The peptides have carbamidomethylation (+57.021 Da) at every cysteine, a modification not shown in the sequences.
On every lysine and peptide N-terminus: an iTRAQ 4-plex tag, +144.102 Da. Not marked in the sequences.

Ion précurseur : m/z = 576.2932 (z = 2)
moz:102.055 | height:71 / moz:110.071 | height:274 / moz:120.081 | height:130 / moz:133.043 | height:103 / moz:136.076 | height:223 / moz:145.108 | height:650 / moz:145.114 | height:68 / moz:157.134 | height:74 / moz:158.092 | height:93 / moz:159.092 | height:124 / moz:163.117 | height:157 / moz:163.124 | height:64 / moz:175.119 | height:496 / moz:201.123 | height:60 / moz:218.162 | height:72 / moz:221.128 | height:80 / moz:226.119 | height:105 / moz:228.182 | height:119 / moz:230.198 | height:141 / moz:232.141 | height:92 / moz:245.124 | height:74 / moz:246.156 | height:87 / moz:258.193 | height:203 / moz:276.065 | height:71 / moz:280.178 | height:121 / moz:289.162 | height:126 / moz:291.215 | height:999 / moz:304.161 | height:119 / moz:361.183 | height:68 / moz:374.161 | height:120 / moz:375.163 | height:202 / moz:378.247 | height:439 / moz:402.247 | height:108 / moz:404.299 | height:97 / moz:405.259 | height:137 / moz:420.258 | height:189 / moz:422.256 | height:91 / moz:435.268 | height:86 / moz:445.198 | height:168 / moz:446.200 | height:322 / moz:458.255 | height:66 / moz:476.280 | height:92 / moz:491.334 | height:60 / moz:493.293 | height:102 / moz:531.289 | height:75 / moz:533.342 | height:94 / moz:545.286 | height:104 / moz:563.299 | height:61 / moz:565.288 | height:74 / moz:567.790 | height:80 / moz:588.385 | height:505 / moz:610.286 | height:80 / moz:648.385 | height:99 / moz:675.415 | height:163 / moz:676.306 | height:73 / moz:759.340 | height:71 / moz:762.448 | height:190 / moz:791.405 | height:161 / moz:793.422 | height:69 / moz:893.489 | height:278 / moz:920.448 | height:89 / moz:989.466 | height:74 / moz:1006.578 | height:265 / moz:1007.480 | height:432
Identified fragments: immonium E = 102.06 | intact tag = 145.11 | y1-NH3 = 158.09 | immonium W = 159.09 | y1 = 175.12 | b1 = 232.14 | y2-NH3 = 245.12 | b2 = 361.18 | y4 = 476.28 | b4 = 676.31 | b5-H2O = 759.34 | y6 = 791.41 | y7 = 920.45
First choice: SEWETLSR
Certainty: 0.90
Mods: only the fixed ones
Formula: C47[13C]3H78N13[15N]O17
Monoisotopic mass: 1150.5740 Da
Precursor error: -1.9 ppm
Share of listed intensity explained: 21%
Cleavages seen: 4 of 7
Source protein: Cell division cycle and apoptosis regulator protein 1 (Ccar1, Q8CH18)
Protein positions: 581-588
Measured neutral mass: 1150.572 Da
Residues the ladder does not order: W3-E4, T5-S7

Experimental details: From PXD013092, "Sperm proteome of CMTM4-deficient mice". Sample: Mus musculus. The protease here was trypsin. The data come from Q Exactive.